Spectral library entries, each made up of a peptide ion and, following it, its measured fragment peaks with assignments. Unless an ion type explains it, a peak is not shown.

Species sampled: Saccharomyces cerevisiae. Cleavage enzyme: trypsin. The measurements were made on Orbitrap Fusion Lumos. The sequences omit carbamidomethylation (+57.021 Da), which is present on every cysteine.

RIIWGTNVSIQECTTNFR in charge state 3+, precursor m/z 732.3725
159.092 / 25 <imm(W)>
175.119 / 13 <y1>
383.277 / 24 <b3>
470.772 / 13 <b8^2>
505.283 / 17 <b9-H2O^2>
519.227 / 20 <y8-H2O^2>
537.278 / 23 <y4>
569.356 / 20 <b4>
626.378 / 13 <b5>
638.326 / 30 <y5>
727.425 / 18 <b6>
798.357 / 60 <y6>
841.468 / 60 <b7>
912.541 / 20 <a8>
927.399 / 86 <y7>
940.536 / 28 <b8>
1009.557 / 54 <b9-H2O>
1027.568 / 51 <b9>
1038.432 / 24 <y8-NH3>
1055.457 / 100 <y8>
1112.657 / 24 <a10>
1140.651 / 30 <b10>
1168.541 / 27 <y9>
1255.573 / 38 <y10>
Chance of being right: 0.99

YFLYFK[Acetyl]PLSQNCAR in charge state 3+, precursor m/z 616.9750
175.119 / 7 <y1>
183.149 / 10 <internal PL-CO>
211.144 / 3 <internal PL>
249.160 / 5 <internal LY-CO>
277.155 / 6 <internal LY>
283.144 / 37 <a2>
311.139 / 32 <b2>
318.181 / 10 <internal FK[Acetyl]>
406.187 / 4 <y3>
424.223 / 21 <b3>
452.734 / 4 <b6^2>
464.227 / 4 <y8-H2O^2>
473.232 / 17 <y8^2>
481.245 / 15 <internal YFK[Acetyl]>
520.230 / 17 <y4>
558.285 / 6 <y9^2>
559.291 / 6 <a4>
571.291 / 4 <internal FLYF>
587.286 / 6 <b4>
594.329 / 6 <internal LYFK[Acetyl]>
631.261 / 4 <y5-NH3>
648.288 / 18 <y5>
706.360 / 4 <a5>
718.294 / 4 <y6-NH3>
734.355 / 7 <b5>
735.320 / 66 <y6>
848.404 / 16 <y7>
904.460 / 8 <b6>
927.446 / 9 <y8-H2O>
928.435 / 7 <y8-NH3>
945.457 / 100 <y8>
1115.561 / 4 <y9>
Chance of being right: 0.90